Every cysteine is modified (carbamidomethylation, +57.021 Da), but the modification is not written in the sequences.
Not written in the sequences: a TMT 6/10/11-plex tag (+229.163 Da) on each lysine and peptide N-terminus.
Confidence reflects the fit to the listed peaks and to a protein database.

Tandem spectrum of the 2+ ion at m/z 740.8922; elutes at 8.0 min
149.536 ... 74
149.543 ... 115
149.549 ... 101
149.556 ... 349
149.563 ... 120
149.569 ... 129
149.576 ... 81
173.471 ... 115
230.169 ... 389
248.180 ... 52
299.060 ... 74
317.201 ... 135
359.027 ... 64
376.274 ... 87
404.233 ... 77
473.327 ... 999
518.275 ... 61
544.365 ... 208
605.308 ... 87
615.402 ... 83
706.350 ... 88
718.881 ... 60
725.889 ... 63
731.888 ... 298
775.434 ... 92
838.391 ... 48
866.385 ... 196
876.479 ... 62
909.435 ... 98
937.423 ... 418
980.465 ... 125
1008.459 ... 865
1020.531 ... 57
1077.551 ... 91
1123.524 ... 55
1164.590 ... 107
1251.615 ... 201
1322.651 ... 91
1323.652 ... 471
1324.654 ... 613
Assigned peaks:
- y1+ +K, 376.274
- y2+ +P, 473.327
- y3+ +A, 544.365
- y4+ +A, 615.402
- y5+ +C, 775.434
- y6+ +T, 876.479
- y8+ +GS, 1020.531
- y9+ +G, 1077.551
- y10+ +S, 1164.590
- b1+ +S, 317.201
- b2+ +S, 404.233
- b4+ +GG, 518.275
- b5+ +S, 605.308
- b6+ +T, 706.350
- b7+ +C, 866.385
- b8+ +A, 937.423
- b9+ +A, 1008.459
- a7+, 838.391
- a9+, 980.465
- p-H2O++, 731.888
- whole tag, 230.169
ID: SSGGSTCAAPK
Assignment confidence: 99%
Chemical formula: C55[13C]8H107N15[15N]2O21S
Precursor error: -4.0 ppm
Matched intensity: 61%
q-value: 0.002
Species: Chaetomium thermophilum
Measured neutral mass: 1479.770 Da
Stretches of unproven order: none

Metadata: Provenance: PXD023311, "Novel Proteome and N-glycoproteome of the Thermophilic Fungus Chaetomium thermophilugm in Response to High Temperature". Source species: Thermochaetoides thermophila. The sample: strain: CGMCC 3.17990; material: mycelium; medium: CCM medium; time: 3 days growth; temperature: 30, 50 and 55 °C mixed in one TMT set; fraction: 5. Proteins were proteolysed with trypsin. The measurements used Q Exactive Plus as the mass spectrometer and HCD for fragmentation.